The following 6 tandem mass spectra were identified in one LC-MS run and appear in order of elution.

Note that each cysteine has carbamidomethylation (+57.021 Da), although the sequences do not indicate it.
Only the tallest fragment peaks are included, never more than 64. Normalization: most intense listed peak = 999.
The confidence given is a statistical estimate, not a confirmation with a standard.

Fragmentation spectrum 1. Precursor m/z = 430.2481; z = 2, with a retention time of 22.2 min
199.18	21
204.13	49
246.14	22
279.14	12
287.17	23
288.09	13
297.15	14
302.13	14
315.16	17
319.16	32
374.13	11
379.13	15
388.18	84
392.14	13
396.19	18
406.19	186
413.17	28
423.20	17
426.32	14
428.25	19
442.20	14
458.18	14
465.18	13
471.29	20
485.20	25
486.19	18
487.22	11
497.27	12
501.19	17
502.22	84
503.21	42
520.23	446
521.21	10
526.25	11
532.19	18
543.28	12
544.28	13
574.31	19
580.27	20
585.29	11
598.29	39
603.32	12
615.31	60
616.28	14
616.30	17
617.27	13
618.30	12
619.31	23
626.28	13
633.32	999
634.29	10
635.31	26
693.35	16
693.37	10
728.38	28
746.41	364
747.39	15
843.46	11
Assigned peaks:
* 204.13 = y2 +GK
* 319.16 = y3 +D
* 406.19 = y4 +S
* 520.23 = y5 +N
* 633.32 = y6 +L
* 746.41 = y7 +L
* 388.18 = y4-H2O
* 502.22 = y5-H2O
* 503.21 = y5-NH3
* 615.31 = y6-H2O
* 616.30 = y6-NH3
* 199.18 = a2
* 315.16 = internal-LNS
* 374.13 = internal-NSDG
Peptide: ILLNSDGK
How sure: almost certain
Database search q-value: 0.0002
Observed mass: 858.482 Da

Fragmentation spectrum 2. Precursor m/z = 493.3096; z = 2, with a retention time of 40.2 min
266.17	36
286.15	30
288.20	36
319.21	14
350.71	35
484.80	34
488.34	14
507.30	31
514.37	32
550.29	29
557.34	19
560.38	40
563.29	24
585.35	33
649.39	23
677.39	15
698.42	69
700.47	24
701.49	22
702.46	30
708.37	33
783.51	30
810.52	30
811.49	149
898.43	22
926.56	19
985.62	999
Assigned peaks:
* 288.20 = y2 +IR
* 514.37 = y4 +LL
* 585.35 = b5
* 698.42 = b6 +L
* 811.49 = b7 +I
* 783.51 = a7
* 484.80 = precursor-NH3++
* 985.62 = precursor
Peptide: SEVRLLIR
How sure: highly likely
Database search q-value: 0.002
Observed mass: 984.605 Da

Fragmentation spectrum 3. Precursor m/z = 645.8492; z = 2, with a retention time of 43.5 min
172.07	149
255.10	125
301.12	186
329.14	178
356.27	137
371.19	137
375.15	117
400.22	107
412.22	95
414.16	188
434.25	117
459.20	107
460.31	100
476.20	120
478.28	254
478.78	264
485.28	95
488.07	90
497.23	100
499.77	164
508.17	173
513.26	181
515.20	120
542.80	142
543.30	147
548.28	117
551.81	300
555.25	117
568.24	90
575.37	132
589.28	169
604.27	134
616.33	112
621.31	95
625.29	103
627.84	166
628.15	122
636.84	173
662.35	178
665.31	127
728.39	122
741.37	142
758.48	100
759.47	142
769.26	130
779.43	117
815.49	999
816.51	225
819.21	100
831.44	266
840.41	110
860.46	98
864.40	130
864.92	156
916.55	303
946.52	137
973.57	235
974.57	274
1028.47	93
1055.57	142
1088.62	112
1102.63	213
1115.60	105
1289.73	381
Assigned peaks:
* 460.31 = y4
* 758.48 = y7 +IAN
* 815.49 = y8 +G
* 916.55 = y9 +T
* 973.57 = y10 +G
* 1102.63 = y11 +E
* 551.81 = y11++
* 375.15 = b4
* 476.20 = b5 +T
* 478.28 = y10-H2O++
* 542.80 = y11-H2O++
* 543.30 = y11-NH3++
* 515.20 = b6-H2O
* 1028.47 = b11-NH3
* 636.84 = precursor-H2O++
* 400.22 = internal-ANLT
* 478.78 = y10-H2O++ isotope
* 974.57 = y10 isotope
Peptide: STEGTGIANLTVK
How sure: almost certain
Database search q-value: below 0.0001
Observed mass: 1289.684 Da

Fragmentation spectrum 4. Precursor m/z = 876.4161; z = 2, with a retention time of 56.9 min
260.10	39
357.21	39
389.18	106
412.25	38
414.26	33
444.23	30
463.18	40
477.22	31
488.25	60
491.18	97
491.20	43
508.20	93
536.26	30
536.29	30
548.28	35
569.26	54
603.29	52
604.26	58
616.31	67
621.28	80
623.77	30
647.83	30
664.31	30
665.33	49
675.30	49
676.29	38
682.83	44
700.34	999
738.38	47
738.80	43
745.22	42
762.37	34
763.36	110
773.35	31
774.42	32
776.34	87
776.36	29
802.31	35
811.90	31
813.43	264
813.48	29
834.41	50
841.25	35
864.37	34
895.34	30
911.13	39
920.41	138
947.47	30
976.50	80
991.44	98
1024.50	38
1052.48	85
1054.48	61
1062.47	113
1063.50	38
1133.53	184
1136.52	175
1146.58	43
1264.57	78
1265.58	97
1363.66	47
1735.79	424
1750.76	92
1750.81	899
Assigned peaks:
* 603.29 = y6
* 700.34 = y7 +P
* 813.43 = y8 +L
* 976.50 = y9 +Y
* 1136.52 = y10 +C
* 1264.57 = y11 +Q
* 1363.66 = y12 +V
* 389.18 = b4
* 488.25 = b5 +V
* 616.31 = b6 +Q
* 776.34 = b7 +C
* 1052.48 = b9 +YL
* 623.77 = y11-H2O++
* 1024.50 = a9
* 357.21 = internal-SAVV
* 1265.58 = y11 isotope
Peptide: MSAVVQCYLPGNEGAR
How sure: highly likely
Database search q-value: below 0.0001
Observed mass: 1750.818 Da

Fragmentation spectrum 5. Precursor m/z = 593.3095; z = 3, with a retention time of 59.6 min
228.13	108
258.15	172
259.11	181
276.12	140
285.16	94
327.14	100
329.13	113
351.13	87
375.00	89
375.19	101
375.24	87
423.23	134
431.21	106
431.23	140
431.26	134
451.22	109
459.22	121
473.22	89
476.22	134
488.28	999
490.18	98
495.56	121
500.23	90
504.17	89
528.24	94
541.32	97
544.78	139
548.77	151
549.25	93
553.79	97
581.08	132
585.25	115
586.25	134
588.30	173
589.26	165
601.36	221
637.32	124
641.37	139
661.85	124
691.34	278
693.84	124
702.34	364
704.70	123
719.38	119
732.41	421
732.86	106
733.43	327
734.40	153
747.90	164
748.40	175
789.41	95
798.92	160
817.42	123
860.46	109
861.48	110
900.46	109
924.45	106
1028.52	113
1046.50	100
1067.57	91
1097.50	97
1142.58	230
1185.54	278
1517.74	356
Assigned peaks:
* 431.26 = y4
* 488.28 = y5 +G
* 601.36 = y6 +L
* 732.41 = y7 +M
* 860.46 = y8 +Q
* 285.16 = b4
* 459.22 = b6 +SS
* 1046.50 = b12
* 258.15 = y2-NH3
* 544.78 = y11-NH3++
* 900.46 = b11-H2O
* 1028.52 = b12-H2O
* 431.23 = a6
* 228.13 = internal-GGL
* 276.12 = internal-SST
Peptide: GGGLSSTISGTQMLGGVQK
How sure: highly likely
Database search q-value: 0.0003
Observed mass: 1776.907 Da

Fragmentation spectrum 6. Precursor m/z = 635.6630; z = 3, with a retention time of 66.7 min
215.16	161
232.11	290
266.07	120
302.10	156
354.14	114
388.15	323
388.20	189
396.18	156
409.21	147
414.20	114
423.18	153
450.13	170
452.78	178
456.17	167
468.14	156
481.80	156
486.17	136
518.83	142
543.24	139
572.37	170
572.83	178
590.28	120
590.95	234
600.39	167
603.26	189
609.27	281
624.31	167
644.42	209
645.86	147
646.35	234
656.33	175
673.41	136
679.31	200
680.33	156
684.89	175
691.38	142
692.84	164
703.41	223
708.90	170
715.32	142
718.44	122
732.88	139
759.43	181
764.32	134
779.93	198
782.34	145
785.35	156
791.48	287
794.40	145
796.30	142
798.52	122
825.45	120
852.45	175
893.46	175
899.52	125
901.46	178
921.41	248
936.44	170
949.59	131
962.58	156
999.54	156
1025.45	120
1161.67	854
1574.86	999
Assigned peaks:
* 644.42 = y5
* 791.48 = y6 +F
* 452.78 = y7++ +L
* 1161.67 = y10 +EAG
* 645.86 = y11++ +E
* 759.43 = y13++ +NL
* 1574.86 = y14 +G
* 852.45 = y15++ +E
* 388.15 = b4
* 572.83 = y10-NH3++
Peptide: NSEGNLEEAGLFVKEIR
How sure: almost certain
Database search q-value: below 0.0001
Observed mass: 1903.967 Da

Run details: This one is from Flavobacterium johnsoniae. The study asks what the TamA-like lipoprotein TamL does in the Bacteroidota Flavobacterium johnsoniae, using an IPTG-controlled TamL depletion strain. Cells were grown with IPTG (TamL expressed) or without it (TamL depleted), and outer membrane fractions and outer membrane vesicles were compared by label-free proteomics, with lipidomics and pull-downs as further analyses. Peptides were generated by digestion with trypsin. Note that the instrument was timsTOF Pro.